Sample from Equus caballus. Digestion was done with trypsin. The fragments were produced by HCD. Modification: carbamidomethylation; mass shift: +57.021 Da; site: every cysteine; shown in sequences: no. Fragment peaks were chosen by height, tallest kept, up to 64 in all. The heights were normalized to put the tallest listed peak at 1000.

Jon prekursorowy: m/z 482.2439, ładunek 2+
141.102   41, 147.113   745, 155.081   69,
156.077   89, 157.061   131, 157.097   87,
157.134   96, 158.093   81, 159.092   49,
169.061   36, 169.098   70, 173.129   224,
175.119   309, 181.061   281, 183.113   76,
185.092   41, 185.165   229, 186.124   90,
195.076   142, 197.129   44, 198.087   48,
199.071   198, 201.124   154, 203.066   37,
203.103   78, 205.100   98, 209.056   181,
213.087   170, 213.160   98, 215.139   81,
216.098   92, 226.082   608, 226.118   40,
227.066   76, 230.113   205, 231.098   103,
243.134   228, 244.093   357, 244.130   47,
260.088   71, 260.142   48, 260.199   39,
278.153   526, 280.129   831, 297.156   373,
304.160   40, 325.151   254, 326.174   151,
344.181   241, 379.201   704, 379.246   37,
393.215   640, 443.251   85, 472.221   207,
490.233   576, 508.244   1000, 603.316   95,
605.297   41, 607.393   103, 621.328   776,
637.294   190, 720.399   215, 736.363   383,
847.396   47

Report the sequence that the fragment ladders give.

The neutral mass is 962.473 Da for the 2+ precursor at m/z 482.2439.

Stepping through the y ions from the C-terminus, beginning from water plus a proton (19.018):
y1 147.113: +128.095 = K
y2 278.153: +131.040 = M
y3 379.201: +101.048 = T
y4 508.244: +129.043 = E
y5 621.328: +113.084 = L/I
y6 720.399: +99.071 = V
From the final y ion to the whole peptide (MH+): 243.08 = maybe D + Q, or E + N, or G + W; order not shown

Together the steps give {243.08}VLETMK, with each open stretch written as its mass. I and L are not distinguished.

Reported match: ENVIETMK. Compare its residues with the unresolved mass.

- EN: calculated 243.086, observed 243.08
Its calculated mass is 962.474 Da, and the precursor gives 962.473.

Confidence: 99%
Marked peaks: 147.113 y1+, 185.165 VI-CO internal, 203.103 ET-CO internal, 213.087 ET-H2O internal, 213.160 VI internal, 215.139 IE-CO internal, 216.098 a2+, 226.082 b2-H2O+, 227.066 b2-NH3+, 231.098 ET internal, 243.134 IE internal, 244.093 b2+, 260.142 y2-H2O+, 278.153 y2+, 325.151 b3-H2O+, 326.174 IET-H2O internal, 344.181 IET internal, 379.201 y3+, 443.251 VIET internal, 490.233 y4-H2O+, 508.244 y4+, 603.316 y5-H2O+, 621.328 y5+, 720.399 y6+